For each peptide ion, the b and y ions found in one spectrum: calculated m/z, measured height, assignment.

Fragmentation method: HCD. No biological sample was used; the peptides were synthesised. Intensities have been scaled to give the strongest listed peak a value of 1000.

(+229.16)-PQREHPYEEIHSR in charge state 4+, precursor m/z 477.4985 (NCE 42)
```text
[175.119,290] (y1)
[200.109,290] (y3(2+))
[262.151,330] (y2)
[293.166,60] (b5(3+))
[306.195,90] (b3(2+))
[370.716,170] (b4(2+))
[399.210,570] (y3)
[439.246,1000] (b5(2+))
[455.282,50] (b2)
[487.772,140] (b6(2+))
[512.294,210] (y4)
[569.304,210] (b7(2+))
[633.825,350] (b8(2+))
[641.337,150] (y5)
[698.346,260] (b9(2+))
[770.379,140] (y6)
[877.484,70] (b5)
[933.442,70] (y7)
```

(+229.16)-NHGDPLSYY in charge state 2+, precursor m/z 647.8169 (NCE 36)
```text
[182.081,60] (y1)
[327.164,730] (b4(2+))
[344.213,70] (b1)
[345.145,60] (y2)
[375.690,190] (b5(2+))
[432.232,40] (b6(2+))
[475.748,30] (b7(2+))
[481.272,80] (b2)
[538.294,80] (b3)
[653.320,1000] (b4)
[750.373,60] (b5)
[863.457,70] (b6)
[950.489,30] (b7)
```

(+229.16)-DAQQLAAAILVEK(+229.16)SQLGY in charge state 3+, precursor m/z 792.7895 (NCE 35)
```text
[182.081,167] (y1)
[239.103,133] (y2)
[352.187,133] (y3)
[416.234,67] (b2)
[480.245,67] (y4)
[544.293,267] (b3)
[567.277,67] (y5)
[672.351,766] (b4)
[785.435,400] (b5)
[856.473,333] (b6)
[905.546,600] (b13(2+))
[924.535,367] (y6)
[927.510,433] (b7)
[949.062,233] (b14(2+))
[998.547,1000] (b8)
[1013.091,267] (b15(2+))
[1053.578,467] (y7)
[1111.631,267] (b9)
[1152.646,467] (y8)
[1224.715,100] (b10)
[1265.730,333] (y9)
[1378.814,133] (y10)
[1449.851,67] (y11)
```

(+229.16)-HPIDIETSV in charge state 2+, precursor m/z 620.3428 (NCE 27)
```text
[118.086,40] (y1)
[205.118,310] (y2)
[306.166,200] (y3)
[346.700,340] (b4(2+))
[367.229,230] (b1)
[403.242,250] (b5(2+))
[435.209,50] (y4)
[467.763,1000] (b6(2+))
[518.287,700] (b7(2+))
[548.293,30] (y5)
[561.803,160] (b8(2+))
[577.366,190] (b3)
[692.393,240] (b4)
[805.477,260] (b5)
[873.456,20] (y8)
[934.520,480] (b6)
[1035.567,140] (b7)
```

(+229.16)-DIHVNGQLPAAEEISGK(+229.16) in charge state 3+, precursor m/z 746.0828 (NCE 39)
```text
[298.174,600] (b3(2+))
[345.197,230] (b1)
[347.708,150] (b4(2+))
[376.276,210] (y1)
[404.729,460] (b5(2+))
[433.240,610] (b6(2+))
[433.297,340] (y2)
[458.281,370] (b2)
[497.269,1000] (b7(2+))
[520.329,980] (y3)
[553.811,320] (b8(2+))
[595.340,660] (b3)
[633.413,540] (y4)
[637.856,70] (b10(2+))
[694.409,330] (b4)
[762.456,240] (y5)
[808.451,110] (b5)
[865.473,160] (b6)
[891.498,220] (y6)
[962.536,250] (y7)
[993.531,320] (b7)
[1033.573,90] (y8)
[1106.616,160] (b8)
[1130.625,510] (y9)
```